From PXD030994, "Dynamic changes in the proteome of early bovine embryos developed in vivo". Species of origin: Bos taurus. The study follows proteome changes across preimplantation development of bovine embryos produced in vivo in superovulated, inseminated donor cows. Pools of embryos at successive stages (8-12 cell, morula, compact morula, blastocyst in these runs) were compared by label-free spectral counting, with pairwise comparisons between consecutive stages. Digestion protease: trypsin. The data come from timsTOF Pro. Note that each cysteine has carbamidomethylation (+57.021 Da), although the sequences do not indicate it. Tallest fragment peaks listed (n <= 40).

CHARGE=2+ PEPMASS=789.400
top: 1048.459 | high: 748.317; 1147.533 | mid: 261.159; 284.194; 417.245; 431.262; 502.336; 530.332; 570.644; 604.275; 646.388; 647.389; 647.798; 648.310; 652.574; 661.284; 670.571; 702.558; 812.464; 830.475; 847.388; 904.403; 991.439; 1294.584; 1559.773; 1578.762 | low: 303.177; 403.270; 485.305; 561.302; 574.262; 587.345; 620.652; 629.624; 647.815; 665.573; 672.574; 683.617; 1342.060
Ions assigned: 303.177 is y3, 604.275 is y6, 661.284 is y7, 748.317 is y8, 847.388 is y9, 904.403 is y10, 991.439 is y11, 1048.459 is y12, 1147.533 is y13, 574.262 is y13²⁺, 1294.584 is y14, 647.798 is y14²⁺, 284.194 is b3, 431.262 is b4, 530.332 is b5, 587.345 is b6, 830.475 is b9, 812.464 is b9-H2O, 403.270 is a4, 502.336 is a5, 261.159 is internal-LF, 417.245 is internal-LFVG
Likeliest peptide: GILFVGSGVSGGEDGAR - 0.99
PTMs: none; Chemical formula: C67H108N20O24; Matched intensity: 78%; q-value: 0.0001; Precursor neutral mass: 1576.785 Da